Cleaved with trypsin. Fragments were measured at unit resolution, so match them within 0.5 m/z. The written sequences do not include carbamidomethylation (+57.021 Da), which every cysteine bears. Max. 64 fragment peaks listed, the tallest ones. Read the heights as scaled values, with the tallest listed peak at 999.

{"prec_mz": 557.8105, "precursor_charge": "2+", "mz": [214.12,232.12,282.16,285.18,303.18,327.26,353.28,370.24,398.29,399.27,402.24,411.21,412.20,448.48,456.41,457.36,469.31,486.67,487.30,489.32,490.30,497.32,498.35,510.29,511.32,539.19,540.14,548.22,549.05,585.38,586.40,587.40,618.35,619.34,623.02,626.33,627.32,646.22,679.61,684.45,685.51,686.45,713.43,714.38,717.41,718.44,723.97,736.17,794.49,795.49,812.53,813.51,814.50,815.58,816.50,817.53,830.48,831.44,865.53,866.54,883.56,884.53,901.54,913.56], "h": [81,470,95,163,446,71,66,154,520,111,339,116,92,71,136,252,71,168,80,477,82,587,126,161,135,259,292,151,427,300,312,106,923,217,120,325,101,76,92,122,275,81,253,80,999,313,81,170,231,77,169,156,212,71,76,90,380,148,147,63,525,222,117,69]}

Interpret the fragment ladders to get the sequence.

For the precursor at m/z 557.8105 in charge state 2+, the neutral mass is 1113.606 Da.

y ions, from the C-terminus, starting at water plus a proton (19.018):
y2 232.12: +213.10 = a gap, perhaps G + R, or N + V
y3 303.18: +71.06 = A
y4 402.24: +99.06 = V
y5 489.32: +87.08 = S
y6 618.35: +129.03 = E
y7 717.41: +99.06 = V
y8 830.48: +113.07 = L/I
y9 901.54: +71.06 = A
What is left from the last y ion to MH+: 213.07 = a gap, perhaps G + R, or N + V

The b-ion series, read from the N-terminus, with a start of 1.007 (one proton):
b? 214.12: +213.11 = a gap, perhaps G + R, or N + V
b? 285.18: +71.06 = A
b? 398.29: +113.11 = L/I
b? 497.32: +99.03 = V
b? 626.33: +129.01 = E
b? 713.43: +87.10 = S
b? 812.53: +99.10 = V
b? 883.56: +71.03 = A
From the final b ion to the full peptide (MH+, water subtracted): 213.04 = a gap, perhaps G + R, or N + V

Putting the steps together: <213.11>ALVESVA<213.10>. This is not a full sequence. Any L could be I.

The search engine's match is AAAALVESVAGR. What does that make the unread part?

AAA accounts for the 213.11 gap (calc. 213.111).
GR accounts for the 213.10 gap (calc. 213.123).
The whole peptide comes to 1113.614 Da, against 1113.606 measured.

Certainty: 0.99
Labelled peaks: 214.12 -> b3 | 232.12 -> y2 | 285.18 -> b4 | 303.18 -> y3 | 370.24 -> a5 | 398.29 -> b5 | 399.27 -> b5 13C | 402.24 -> y4 | 469.31 -> a6 | 489.32 -> y5 | 490.30 -> y5 13C | 497.32 -> b6 | 498.35 -> b6 13C | 549.05 -> p-18^2 | 618.35 -> y6 | 619.34 -> y6 13C | 626.33 -> b7 | 627.32 -> b7 13C | 713.43 -> b8 | 714.38 -> b8 13C | 717.41 -> y7 | 718.44 -> y7 13C | 794.49 -> b9-18 | 812.53 -> b9 | 830.48 -> y8 | 831.44 -> y8 13C | 865.53 -> b10-18 | 866.54 -> b10-18 13C | 883.56 -> b10 | 901.54 -> y9